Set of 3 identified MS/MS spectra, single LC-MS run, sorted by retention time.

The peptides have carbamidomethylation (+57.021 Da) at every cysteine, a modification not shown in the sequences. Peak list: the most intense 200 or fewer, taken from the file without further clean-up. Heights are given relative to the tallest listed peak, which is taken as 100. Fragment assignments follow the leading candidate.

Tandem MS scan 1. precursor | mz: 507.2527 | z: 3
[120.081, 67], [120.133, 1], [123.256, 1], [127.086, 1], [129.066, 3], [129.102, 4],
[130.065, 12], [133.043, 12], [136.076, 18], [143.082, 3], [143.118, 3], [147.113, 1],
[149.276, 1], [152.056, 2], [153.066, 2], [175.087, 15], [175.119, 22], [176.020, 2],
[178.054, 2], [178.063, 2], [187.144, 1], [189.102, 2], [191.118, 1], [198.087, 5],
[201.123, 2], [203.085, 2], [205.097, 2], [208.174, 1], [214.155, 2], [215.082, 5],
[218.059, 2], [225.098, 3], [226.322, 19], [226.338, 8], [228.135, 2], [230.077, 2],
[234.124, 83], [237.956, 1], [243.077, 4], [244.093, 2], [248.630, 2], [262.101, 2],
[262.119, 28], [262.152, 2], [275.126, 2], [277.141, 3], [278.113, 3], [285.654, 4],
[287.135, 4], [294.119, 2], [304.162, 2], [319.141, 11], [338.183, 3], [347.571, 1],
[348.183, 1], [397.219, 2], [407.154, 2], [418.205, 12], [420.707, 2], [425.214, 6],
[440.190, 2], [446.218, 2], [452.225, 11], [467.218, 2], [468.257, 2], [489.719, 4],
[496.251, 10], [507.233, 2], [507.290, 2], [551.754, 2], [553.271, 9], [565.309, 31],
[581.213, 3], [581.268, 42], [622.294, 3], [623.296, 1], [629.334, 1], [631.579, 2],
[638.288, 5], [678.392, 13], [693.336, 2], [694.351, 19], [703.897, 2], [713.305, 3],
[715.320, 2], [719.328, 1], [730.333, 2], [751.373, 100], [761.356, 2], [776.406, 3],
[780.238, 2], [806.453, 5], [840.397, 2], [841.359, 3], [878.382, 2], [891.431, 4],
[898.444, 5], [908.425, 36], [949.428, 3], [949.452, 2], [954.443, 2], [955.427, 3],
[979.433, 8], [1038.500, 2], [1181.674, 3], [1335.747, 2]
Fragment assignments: y1 = 175.12, y2 = 338.18, y3 = 452.23, y4 = 565.31, y5 = 678.39, y6 = 806.45, b2 = 225.10, b4 = 425.21, b5 = 496.25, b5++ = 248.63, b6 = 553.27, b6++ = 277.14, b7 = 713.31, b8 = 841.36, b9 = 954.44, y7-NH3 = 949.45, b3-H2O = 294.12, a4 = 397.22, a5 = 468.26, imm C(cam) = 133.04, imm Y = 136.08
Ranking:
1. HSSLAGCQIINYR isolated at M+1, probability 0.90
Elemental formula: C64H103N21O20S
Probable co-eluting peptide: NFGLYNER, 2+, precursor 506.75. Ions: b2 = 262.12, y2 = 304.16, b3 = 319.14, y3 = 418.21, y4 = 581.27, y5 = 694.35, y6 = 751.37, y7 = 898.44

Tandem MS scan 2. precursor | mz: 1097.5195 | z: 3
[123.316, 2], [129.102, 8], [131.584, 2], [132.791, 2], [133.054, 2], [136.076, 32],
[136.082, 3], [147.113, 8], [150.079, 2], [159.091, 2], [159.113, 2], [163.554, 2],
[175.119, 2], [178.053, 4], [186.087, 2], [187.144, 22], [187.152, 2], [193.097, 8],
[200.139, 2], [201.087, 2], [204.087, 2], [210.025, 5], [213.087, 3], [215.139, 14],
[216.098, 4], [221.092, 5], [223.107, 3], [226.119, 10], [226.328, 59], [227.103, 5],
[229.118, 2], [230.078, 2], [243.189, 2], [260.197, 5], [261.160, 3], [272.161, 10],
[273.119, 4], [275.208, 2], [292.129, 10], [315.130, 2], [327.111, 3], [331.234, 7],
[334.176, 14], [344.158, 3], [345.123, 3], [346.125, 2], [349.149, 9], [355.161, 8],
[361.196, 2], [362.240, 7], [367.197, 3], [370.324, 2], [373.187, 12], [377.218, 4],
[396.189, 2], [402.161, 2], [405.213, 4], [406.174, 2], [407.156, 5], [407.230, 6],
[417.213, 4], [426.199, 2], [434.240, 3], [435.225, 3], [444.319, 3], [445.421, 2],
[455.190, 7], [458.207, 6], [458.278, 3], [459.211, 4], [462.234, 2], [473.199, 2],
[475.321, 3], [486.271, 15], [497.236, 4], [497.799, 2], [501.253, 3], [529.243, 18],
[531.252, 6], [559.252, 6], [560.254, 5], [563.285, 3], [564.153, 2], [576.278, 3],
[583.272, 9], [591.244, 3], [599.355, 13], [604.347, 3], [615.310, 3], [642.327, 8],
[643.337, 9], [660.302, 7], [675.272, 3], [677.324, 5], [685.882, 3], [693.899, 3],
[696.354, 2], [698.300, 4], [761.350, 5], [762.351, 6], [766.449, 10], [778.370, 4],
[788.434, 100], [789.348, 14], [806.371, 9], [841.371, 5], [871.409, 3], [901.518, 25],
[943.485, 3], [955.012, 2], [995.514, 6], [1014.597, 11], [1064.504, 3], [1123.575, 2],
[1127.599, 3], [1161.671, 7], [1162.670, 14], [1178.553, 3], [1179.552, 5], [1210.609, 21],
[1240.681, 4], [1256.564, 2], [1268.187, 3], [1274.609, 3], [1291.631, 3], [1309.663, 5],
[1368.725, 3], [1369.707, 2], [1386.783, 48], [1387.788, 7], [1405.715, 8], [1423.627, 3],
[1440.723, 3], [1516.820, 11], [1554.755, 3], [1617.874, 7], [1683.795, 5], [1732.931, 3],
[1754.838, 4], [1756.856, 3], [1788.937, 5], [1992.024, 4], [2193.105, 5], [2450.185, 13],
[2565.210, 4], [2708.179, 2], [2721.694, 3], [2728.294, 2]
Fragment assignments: y1 = 147.11, y2 = 275.21, y3 = 362.24, y4 = 475.32, y7 = 766.45, y9 = 995.51, y10 = 1123.58, y11 = 1210.61, y12 = 1309.66, y13 = 1440.72, y14 = 1554.76, y15 = 1683.80, y16 = 1754.84, y22 = 2450.19, y23 = 2565.21, y24 = 2728.29, b2 = 215.14, b3 = 272.16, b4 = 435.23, b5 = 563.29, b7 = 841.37, b12 = 1423.63, y1-H2O = 129.10, y23-NH3++ = 1274.61, b4-H2O = 417.21, a2 = 187.14, a4 = 407.23, int. GSF = 292.13, int. AEN = 315.13, int. GYQ = 349.15, int. PEQ = 355.16, int. QYD = 407.16, int. YQY = 455.19, int. PEQLD = 583.27, int. PEQLDL = 696.35, imm Y = 136.08
Ranking:
1. TLGYQYDPEQLDLAENMVSQNDGSFISKK, probability 0.99
Elemental formula: C143H220N36O51S
Probable co-eluting peptide: LGYAGNTEPQFIIPSCIAIK, 2+, precursor 1096.58. Ions: y2 = 260.20, y3 = 331.23, b3 = 334.18, b4 = 405.21, y4 = 444.32, b5 = 462.23, b6 = 576.28, y5 = 604.35, b7 = 677.32, y7 = 788.43, b8 = 806.37, y8 = 901.52, y9 = 1014.60, y10 = 1161.67, b11 = 1178.55, b12 = 1291.63, y12 = 1386.78

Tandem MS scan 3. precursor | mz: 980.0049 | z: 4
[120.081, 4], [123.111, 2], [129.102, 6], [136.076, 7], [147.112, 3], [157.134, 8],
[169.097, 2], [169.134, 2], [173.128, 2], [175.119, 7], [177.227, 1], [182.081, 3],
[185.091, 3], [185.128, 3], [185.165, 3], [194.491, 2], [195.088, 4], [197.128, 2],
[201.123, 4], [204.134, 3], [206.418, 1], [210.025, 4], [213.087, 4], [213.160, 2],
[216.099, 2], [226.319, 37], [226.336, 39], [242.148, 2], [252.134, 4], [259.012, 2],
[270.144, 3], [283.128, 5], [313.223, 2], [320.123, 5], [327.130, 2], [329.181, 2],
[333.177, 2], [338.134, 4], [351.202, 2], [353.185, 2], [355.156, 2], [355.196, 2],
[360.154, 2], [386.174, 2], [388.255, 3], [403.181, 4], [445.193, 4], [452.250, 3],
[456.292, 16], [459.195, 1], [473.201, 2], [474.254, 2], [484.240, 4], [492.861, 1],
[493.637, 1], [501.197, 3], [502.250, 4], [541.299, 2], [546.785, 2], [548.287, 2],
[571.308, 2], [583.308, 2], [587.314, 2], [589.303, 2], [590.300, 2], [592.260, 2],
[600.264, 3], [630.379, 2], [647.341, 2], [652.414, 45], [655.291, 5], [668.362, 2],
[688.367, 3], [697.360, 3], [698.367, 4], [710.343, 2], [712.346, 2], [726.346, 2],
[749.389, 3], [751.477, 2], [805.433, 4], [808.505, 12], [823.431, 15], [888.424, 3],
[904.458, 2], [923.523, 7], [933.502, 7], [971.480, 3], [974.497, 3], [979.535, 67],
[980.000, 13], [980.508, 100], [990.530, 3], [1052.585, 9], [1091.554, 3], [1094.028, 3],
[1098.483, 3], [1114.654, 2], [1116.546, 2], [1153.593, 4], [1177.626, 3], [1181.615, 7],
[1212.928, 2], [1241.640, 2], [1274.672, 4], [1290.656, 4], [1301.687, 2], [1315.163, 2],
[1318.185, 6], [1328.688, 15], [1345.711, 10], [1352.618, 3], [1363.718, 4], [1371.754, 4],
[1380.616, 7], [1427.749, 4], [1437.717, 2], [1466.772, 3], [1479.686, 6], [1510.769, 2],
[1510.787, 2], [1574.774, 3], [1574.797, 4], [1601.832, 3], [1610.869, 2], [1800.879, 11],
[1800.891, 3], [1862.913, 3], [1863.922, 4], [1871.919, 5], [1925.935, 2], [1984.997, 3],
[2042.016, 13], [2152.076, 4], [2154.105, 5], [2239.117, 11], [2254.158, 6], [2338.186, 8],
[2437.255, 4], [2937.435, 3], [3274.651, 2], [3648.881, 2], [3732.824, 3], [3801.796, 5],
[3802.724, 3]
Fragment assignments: y1 = 175.12, y6 = 749.39, y8 = 990.53, y9 = 1153.59, y10 = 1290.66, y11 = 1437.72, y12 = 1574.80, y14 = 1800.88, y15 = 1871.92, y16 = 1985.00, y17 = 2042.02, y19 = 2254.16, y23++ = 1318.19, y29+++ = 1091.55, y33 = 3732.82, b2 = 185.13, b34-H2O++ = 1862.91, a2 = 157.13, parent++++ = 980.00, imm F = 120.08, imm Y = 136.08
Ranking:
1. ALPDFTGVQTHDPNAVVIGLAPEHFHYQLLNEAFR, probability 0.90
Elemental formula: C180H266N48O51
Probable co-eluting peptide: HKSEVEIPATVTAFVFEEDGVPVPALR, 3+, precursor 979.86. Ions: y4 = 456.29, y6 = 652.41, b6 = 710.34, y7 = 751.48, y8 = 808.51, b7 = 823.43, y9 = 923.52, y11 = 1181.62, y12 = 1328.69, b13 = 1363.72, y13 = 1427.75, b14 = 1510.79

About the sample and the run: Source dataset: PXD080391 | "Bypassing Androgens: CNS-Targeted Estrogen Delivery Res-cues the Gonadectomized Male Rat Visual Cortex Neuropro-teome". The sample analysed here came from Rattus norvegicus. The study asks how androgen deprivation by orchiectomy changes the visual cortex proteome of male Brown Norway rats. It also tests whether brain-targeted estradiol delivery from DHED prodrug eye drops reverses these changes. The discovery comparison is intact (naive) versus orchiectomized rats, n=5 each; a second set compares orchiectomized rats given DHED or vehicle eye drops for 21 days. Peptides were generated by digestion with trypsin. What were the spectra measured on? Orbitrap Exploris 480.